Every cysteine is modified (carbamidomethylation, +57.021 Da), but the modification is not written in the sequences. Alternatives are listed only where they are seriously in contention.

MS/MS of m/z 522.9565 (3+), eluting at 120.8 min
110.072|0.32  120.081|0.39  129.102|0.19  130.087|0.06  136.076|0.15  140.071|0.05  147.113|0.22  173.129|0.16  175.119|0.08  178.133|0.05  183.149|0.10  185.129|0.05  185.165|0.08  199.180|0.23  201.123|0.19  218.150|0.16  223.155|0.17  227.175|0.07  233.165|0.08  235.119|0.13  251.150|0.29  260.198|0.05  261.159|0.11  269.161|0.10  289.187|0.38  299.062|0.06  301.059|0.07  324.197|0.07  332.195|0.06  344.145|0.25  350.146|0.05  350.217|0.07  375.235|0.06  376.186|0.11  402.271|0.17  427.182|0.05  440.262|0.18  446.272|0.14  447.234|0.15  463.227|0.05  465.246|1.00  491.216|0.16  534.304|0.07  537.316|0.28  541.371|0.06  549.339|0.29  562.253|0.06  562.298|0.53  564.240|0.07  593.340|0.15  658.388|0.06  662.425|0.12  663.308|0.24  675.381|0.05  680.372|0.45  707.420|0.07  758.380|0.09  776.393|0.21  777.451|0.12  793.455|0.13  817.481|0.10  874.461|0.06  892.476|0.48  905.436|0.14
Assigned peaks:
147.113 → y1
218.150 → y2
289.187 → y3
402.271 → y4
549.339 → y5
662.425 → y6
777.451 → y7
892.476 → y8
251.150 → b2
350.217 → b3
465.246 → b4
562.298 → b5
675.381 → b6
905.436 → b8
129.102 → y1-18
130.087 → y1-17
201.123 → y2-17
874.461 → y8-18
447.234 → b4-18
223.155 → a2
534.304 → a5
185.129 → int IA
233.165 → int LF-28
261.159 → int LF
332.195 → int FIA
344.145 → int IDD
376.186 → int DLF
491.216 → int DDLF
110.072 → imm(H)
120.081 → imm(F)
Shortlist:
  HLVDPIDDLFIAAK 0.99
Modified residues: none; Chemical formula: C73H115N17O21; Theoretical neutral mass: 1565.8453 Da; Precursor error: +1.5 ppm; Matched intensity: 62%; Backbone bonds with an ion: 12 of 13; Protein match: D-glutamate cyclase (dglucy, A0A8C4GHY8); Residues: 529-542; Observed mass: 1565.848 Da; Residues whose order the peaks leave open: H1-L2

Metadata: Sampled organism(s): Dicentrarchus labrax. Sample details: material: liver; time: 85 days of feeding. Cleaved with trypsin. Acquisition instrument: Q Exactive.